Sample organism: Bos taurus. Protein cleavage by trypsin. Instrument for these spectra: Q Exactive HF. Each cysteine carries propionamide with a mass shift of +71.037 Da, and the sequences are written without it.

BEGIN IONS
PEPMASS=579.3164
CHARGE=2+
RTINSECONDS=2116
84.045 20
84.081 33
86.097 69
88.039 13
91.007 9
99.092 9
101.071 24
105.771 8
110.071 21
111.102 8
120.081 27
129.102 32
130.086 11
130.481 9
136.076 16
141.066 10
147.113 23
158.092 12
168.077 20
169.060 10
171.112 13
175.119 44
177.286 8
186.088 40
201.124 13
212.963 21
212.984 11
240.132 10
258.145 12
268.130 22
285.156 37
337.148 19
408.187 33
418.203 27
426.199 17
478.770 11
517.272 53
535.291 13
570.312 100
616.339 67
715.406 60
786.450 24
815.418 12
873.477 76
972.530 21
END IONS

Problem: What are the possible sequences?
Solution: QGVSAVVVGADR
Probability correct: 99%
Other possibilities: none

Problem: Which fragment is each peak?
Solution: [(84.045, "immonium Q-NH3"), (88.039, "immonium D"), (101.071, "a1"), (158.092, "a2"), (168.077, "b2-H2O"), (169.060, "b2-NH3"), (171.112, "internal AV"), (175.119, "y1"), (186.088, "b2"), (240.132, "internal VSA-H2O"), (258.145, "internal VSA"), (268.130, "b3-NH3"), (285.156, "b3"), (418.203, "y4"), (426.199, "b5-NH3"), (517.272, "y5"), (570.312, "parent-H2O^2"), (616.339, "y6"), (715.406, "y7"), (786.450, "y8"), (873.477, "y9"), (972.530, "y10")]

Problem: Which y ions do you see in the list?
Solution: y1, y4, y5, y6, y7, y8, y9 and y10.

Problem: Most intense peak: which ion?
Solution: m/z 570.312, ion parent-H2O^2, the whole peptide after loss of water.

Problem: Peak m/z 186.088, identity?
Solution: m/z 186.088, ion b2, the first 2 residues (QG), charge 1+.